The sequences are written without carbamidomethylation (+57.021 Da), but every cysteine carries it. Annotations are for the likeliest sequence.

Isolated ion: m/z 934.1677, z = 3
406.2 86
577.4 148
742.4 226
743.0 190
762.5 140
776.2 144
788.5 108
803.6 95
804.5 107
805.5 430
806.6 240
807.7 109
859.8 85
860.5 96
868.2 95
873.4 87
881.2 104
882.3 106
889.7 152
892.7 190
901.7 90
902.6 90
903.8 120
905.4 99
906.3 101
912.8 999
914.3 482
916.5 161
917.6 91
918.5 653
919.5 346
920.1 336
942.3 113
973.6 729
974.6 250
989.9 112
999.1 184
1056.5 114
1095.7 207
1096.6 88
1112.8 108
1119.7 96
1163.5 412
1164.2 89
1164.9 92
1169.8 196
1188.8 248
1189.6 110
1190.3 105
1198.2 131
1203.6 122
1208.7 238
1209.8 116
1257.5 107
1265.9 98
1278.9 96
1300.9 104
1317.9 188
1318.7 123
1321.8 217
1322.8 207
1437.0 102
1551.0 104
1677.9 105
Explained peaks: 406.2 -> y4, 577.4 -> y5, 805.5 -> y7, 918.5 -> y8, 1188.8 -> y11, 1317.9 -> y12, 914.3 -> y17(2+), 803.6 -> b7, 860.5 -> b8, 973.6 -> b9, 1169.8 -> b11, 742.4 -> b14(2+), 892.7 -> b17(2+), 942.3 -> b18(2+), 1056.5 -> b20(2+), 1112.8 -> b21(2+), 1198.2 -> b22(2+), 788.5 -> y7-NH3, 806.6 -> y7 isotope, 919.5 -> y8 isotope, 974.6 -> b9 isotope, 1189.6 -> y11 isotope, 1318.7 -> y12 isotope
First choice: RGVEFLTGLPVTNVEGNVIDLK(carb)DGSK
Conf.: strong
Precursor error: +1.6 ppm
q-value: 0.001
From protein: NADH dehydrogenase-like protein YjlD (yjlD, P80861)
Location: 221-246
Precursor neutral mass: 2799.481 Da
Residues the ladder does not order: R1-T7, P10-V11, T12-V14, G16-N17, D23-K26

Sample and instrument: Sample species: Bacillus subtilis subsp. subtilis str. 168. The proteins were cleaved with trypsin. The peptide ions were fragmented by CID. Expect fragment mass errors of up to 0.5 m/z.